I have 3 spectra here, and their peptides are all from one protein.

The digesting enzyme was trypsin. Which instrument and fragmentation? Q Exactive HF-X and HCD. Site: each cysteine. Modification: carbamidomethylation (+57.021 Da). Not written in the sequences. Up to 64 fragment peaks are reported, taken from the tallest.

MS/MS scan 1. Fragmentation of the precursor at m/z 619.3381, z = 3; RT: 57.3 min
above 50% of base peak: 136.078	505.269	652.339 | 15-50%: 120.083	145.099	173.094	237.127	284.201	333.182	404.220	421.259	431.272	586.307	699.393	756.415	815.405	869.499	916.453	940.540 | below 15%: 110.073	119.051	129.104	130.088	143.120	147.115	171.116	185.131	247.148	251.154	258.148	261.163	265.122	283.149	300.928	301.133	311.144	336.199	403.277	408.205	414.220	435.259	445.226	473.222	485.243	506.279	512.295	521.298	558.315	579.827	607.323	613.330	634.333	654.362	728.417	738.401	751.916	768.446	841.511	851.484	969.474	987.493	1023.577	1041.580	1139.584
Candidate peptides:
#1 TAYHLLGLATYFTAGEK: highly likely, 90%
Matched peaks:
  110.07 imm(H)
  120.08 imm(F)
  129.10 y1-H2O+
  130.09 y1-NH3+
  136.08 imm(Y)
  143.12 int(LG-CO)
  145.10 a2+
  147.12 y1+
  171.12 int(LG)
  173.09 b2+
  185.13 int(LA)
  237.13 int(TY-CO)
  251.15 int(HL)
  258.15 y2-H2O+
  265.12 int(TY)
  283.15 int(YF-CO)
  284.20 int(LLG)
  301.13 int(YH)
  311.14 int(YF)
  333.18 y3+
  404.22 y4+
  408.21 y7++
  414.22 int(YHL)
  421.26 int(HLLG)
  435.26 b8++
  445.23 a4+
  473.22 b4+
  485.24 y9-H2O++
  505.27 y5+
  512.30 b10-H2O++
  521.30 b10++
  558.32 a5+
  586.31 b5+
  613.33 precursor-H2O+++
  634.33 y6-H2O+
  652.34 y6+
  699.39 b6+
  728.42 a7+
  738.40 b7-H2O+
  751.92 y14-H2O++
  756.42 b7+
  815.41 y7+
  841.51 a8+
  851.48 b8-H2O+
  869.50 b8+
  916.45 y8+
  940.54 b9+
  969.47 y9-H2O+
  987.49 y9+
  1023.58 b10-H2O+
  1041.58 b10+
  1139.58 y11-H2O+

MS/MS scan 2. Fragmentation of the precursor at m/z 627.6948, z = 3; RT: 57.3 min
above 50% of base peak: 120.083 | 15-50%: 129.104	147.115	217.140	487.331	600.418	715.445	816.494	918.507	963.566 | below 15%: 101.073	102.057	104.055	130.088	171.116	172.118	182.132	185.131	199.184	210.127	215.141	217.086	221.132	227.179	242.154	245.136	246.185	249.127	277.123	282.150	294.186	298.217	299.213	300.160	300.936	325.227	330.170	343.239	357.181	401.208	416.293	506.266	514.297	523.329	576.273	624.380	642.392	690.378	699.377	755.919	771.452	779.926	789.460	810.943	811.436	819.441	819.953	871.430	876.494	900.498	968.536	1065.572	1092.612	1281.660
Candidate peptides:
#1 KTIPTTFEFTDIAGIVK: almost certain, 99%
Matched peaks:
  102.06 imm(E)
  120.08 imm(F)
  129.10 y1-H2O+
  130.09 y1-NH3+
  147.12 y1+
  171.12 int(GI)
  185.13 int(IA)
  215.14 int(TI)
  217.09 int(TD)
  221.13 int(TF-CO)
  242.15 int(IAG)
  246.19 y2+
  249.13 int(TF)
  277.12 int(FE)
  282.15 int(PTT-H2O)
  300.16 int(PTT)
  325.23 b3-H2O+
  330.17 int(TDI)
  343.24 b3+
  357.18 int(DIAG)
  401.21 int(TDIA)
  416.29 y4+
  487.33 y5+
  523.33 b5-H2O+
  576.27 int(PTTFE)
  600.42 y6+
  624.38 b6-H2O+
  642.39 b6+
  715.45 y7+
  771.45 b7-H2O+
  789.46 b7+
  816.49 y8+
  900.50 b8-H2O+
  918.51 b8+
  963.57 y9+
  1065.57 b9+
  1092.61 y10+
  1281.66 b11+

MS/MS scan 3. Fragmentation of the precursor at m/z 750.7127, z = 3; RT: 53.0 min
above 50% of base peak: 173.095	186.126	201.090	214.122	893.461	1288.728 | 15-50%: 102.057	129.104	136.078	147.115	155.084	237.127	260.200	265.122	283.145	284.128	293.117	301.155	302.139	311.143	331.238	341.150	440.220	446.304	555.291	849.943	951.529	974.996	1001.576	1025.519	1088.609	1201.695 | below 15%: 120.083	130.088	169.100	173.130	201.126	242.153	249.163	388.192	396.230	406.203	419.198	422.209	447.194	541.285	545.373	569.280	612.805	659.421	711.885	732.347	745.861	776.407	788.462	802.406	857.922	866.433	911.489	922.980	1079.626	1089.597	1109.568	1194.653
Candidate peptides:
#1 AETYSFEDLDKYESLQAIK: almost certain, 99%
Matched peaks:
  102.06 imm(E)
  120.08 imm(F)
  129.10 y1-H2O+
  130.09 y1-NH3+
  136.08 imm(Y)
  147.12 y1+
  173.10 a2+
  173.13 int(SL-CO)
  201.09 b2+
  201.13 int(SL)
  237.13 int(TY-CO)
  242.15 int(LQ)
  260.20 y2+
  265.12 int(TY)
  284.13 b3-H2O+
  293.12 int(YE)
  302.14 b3+
  331.24 y3+
  447.19 b4-H2O+
  659.42 y6+
  711.89 y12++
  776.41 y13++
  788.46 y7+
  849.94 y14++
  893.46 y15++
  951.53 y8+
  975.00 y16++
  1025.52 y17++
  1079.63 y9+
  1194.65 y10+
Likely also present: NVSLSNDNIVSLVK/2 at m/z 751.43, with b2+ 214.12, b3+ 301.16, y4+ 446.30, y5+ 545.37, y9+ 1001.58, y10+ 1088.61, y11+ 1201.70, y12+ 1288.73

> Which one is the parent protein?
Ribosome-binding ATPase YchF (ychF, A0A2R8A441, Carnobacterium divergens).

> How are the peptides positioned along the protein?
KTIPTTFEFTDIAGIVK (62-78), TAYHLLGLATYFTAGEK (275-291), AETYSFEDLDKYESLQAIK (322-340).

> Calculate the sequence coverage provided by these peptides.
14% coverage, from 53 of 366 residues.